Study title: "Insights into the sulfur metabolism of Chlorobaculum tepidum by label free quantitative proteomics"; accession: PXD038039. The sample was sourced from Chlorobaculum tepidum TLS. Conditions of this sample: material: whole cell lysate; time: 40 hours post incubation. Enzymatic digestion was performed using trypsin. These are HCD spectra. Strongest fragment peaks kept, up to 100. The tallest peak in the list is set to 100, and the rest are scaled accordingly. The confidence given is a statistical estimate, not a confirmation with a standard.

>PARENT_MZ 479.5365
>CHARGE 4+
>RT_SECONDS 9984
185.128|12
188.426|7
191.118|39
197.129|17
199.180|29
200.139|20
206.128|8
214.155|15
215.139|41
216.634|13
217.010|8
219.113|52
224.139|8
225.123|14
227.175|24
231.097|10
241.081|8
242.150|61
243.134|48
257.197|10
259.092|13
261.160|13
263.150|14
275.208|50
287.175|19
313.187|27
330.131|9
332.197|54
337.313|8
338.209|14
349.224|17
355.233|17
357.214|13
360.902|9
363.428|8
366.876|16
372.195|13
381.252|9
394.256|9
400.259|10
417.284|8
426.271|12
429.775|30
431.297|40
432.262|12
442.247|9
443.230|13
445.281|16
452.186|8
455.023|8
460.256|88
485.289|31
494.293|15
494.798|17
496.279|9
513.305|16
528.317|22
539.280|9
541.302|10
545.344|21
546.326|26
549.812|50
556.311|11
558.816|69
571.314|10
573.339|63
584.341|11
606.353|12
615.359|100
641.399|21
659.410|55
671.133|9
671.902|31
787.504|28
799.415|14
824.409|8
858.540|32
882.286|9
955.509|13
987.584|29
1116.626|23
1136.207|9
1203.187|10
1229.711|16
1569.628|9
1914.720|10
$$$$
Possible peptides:
1. FAIQLLLEEAKLDGVKK - 0.99
Share of listed intensity explained: 78%
Bonds covered: 13 of 16
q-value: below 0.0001
Observed mass: 1914.117 Da
Order not shown by the fragments: F1-A2, G14-V15
Peak annotations:
int. AI: 185.128
a2: 191.118
int. LL-CO: 199.180
int. AK: 200.139
int. IQ-CO: 214.155
int. LE-CO: 215.139
b2: 219.113
int. LE-H2O: 225.123
int. LL: 227.175
int. EE-CO: 231.097
int. EE-H2O: 241.081
int. IQ: 242.150
int. LE: 243.134
y2-H2O: 257.197
int. EE: 259.092
y2: 275.208
int. AIQ: 313.187
int. EEA: 330.131
b3: 332.197
int. IQL: 355.233
int. KLD: 357.214
y7(2+): 394.256
int. AIQL: 426.271
y8(2+): 429.775
y4: 431.297
a4: 432.262
b4-H2O: 442.247
b4-NH3: 443.230
b4: 460.256
y9-H2O(2+): 485.289
y9(2+): 494.293
y9(2+)+i: 494.798
y5-H2O: 528.317
a5: 545.344
y5: 546.326
y10-H2O(2+): 549.812
b5-NH3: 556.311
y10(2+): 558.816
b5: 573.339
y11-H2O(2+): 606.353
y11(2+): 615.359
y6-H2O: 641.399
y6: 659.410
y12(2+): 671.902
y7: 787.504
y8: 858.540
y9: 987.584
y10: 1116.626
y11: 1229.711